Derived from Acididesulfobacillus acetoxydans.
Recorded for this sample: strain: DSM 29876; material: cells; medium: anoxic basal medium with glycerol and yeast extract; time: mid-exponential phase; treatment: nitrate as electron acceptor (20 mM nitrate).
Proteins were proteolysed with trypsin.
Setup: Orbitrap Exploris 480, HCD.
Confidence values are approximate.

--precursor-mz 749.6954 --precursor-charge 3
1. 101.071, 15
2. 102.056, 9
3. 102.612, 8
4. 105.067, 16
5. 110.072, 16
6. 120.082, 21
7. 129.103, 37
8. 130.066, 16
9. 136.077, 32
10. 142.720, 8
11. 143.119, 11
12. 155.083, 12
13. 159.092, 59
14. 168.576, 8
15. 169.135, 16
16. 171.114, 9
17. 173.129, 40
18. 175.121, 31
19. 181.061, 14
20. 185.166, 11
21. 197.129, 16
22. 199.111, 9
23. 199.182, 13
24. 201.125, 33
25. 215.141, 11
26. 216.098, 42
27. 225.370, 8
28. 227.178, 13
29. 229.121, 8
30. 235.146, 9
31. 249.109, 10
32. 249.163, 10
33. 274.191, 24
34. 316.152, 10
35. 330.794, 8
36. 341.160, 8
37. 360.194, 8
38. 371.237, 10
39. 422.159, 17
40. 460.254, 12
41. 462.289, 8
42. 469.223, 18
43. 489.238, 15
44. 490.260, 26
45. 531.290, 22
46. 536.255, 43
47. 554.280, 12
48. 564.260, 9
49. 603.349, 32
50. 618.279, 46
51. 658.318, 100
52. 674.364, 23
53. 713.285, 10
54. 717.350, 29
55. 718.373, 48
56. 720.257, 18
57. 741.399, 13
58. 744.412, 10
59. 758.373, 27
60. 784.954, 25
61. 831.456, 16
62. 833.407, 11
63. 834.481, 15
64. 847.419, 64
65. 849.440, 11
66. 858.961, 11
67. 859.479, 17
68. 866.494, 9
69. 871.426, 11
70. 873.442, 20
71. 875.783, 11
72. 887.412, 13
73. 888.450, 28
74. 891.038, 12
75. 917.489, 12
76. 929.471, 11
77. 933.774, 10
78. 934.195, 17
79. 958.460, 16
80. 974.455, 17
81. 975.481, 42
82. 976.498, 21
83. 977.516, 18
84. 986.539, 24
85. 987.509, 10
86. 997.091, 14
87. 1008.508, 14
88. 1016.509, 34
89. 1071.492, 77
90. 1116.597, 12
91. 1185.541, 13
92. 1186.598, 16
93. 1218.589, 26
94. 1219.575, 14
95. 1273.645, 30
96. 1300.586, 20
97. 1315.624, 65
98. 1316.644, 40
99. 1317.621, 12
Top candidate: SQPVYEEVPGWQEDLSEVR
P(correct): 99%
Molecular formula: C99H147N25O35
Monoisotopic mass: 2246.0491 Da
Intensity explained: 38%
Cleavages seen: 10 of 18
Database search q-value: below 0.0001
From protein: Adenylosuccinate synthetase (purA, A0A8S0WE23)
Position in protein: 366-384
Taxon: Acididesulfobacillus acetoxydans
Observed mass: 2246.064 Da
Order taken from the database: S1-Q2, P3-V8, G10-W11, S16-E17
Peak annotations: y11++ (658.32), y11 (1315.62), y7 (847.42), imm(W) (159.09), y6 (718.37), int. PVYEE (618.28), y8 (975.48), b2 (216.10), imm(Y) (136.08), y5 (603.35), y1 (175.12), int. PVYEEV (717.35), y4 (490.26), y10 (1218.59), y2 (274.19), int. PGWQ (469.22), int. YEE (422.16), y8-NH3 (958.46), int. PVYE (489.24), imm(Q) (101.07), int. DLS (316.15), imm(E) (102.06), int. PGW (341.16), int. PVY (360.19)
Likely interfering peptide: ILSGLQDEIAGEVR/2 at m/z 750.41, with b2 (227.18), y4 (460.25), y5 (531.29), y8 (888.45), y9 (1016.51), y12 (1273.65)